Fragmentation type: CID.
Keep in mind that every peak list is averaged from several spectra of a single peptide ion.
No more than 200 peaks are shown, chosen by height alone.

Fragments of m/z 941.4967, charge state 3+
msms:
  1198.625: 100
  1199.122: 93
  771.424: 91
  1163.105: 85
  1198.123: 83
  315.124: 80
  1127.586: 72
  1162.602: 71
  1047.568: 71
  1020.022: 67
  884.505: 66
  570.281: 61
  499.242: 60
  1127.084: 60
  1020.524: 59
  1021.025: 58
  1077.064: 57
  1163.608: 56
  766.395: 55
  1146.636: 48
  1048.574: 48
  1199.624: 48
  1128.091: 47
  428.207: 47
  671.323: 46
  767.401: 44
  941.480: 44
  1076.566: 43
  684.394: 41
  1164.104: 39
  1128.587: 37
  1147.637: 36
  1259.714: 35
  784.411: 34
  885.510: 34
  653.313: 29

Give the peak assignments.
684.394 is y6, 771.424 is y7 +S, 884.505 is y8 +L, 1047.568 is y9 +Y, 1146.636 is y10 +V, 1259.714 is y11 +I, 1020.022 is y17^2, 1076.566 is y18^2 +I, 1127.084 is y19^2 +T, 1162.602 is y20^2 +A, 1198.123 is y21^2 +A, 315.124 is b3 +GQE, 428.207 is b4 +I, 499.242 is b5 +A, 570.281 is b6 +A, 671.323 is b7 +T, 784.411 is b8 +I, 653.313 is b7-H2O, 766.395 is b8-H2O, 941.480 is precursor^3, 767.401 is b8-H2O+i, 885.510 is y8+i, 1020.524 is y17^2+i, 1021.025 is y17^2+2i, 1048.574 is y9+i, 1077.064 is y18^2+i, 1127.586 is y19^2+i, 1128.091 is y19^2+2i, 1128.587 is y19^2+3i, 1147.637 is y10+i, 1163.105 is y20^2+i, 1163.608 is y20^2+2i, 1164.104 is y20^2+3i, 1198.625 is y21^2+i, 1199.122 is y21^2+2i, 1199.624 is y21^2+3i

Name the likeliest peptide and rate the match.
GQEIAATIQC[+57.0215]YQSLIVYLSSISHLK [0.99]

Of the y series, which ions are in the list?
y6, y7, y8, y9, y10, y11, y17, y18, y19, y20 and y21.

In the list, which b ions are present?
b3, b4, b5, b6, b7 and b8.

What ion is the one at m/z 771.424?
The peak at m/z 771.424 is y7: the last 7 residues (SSISHLK), charge 1+.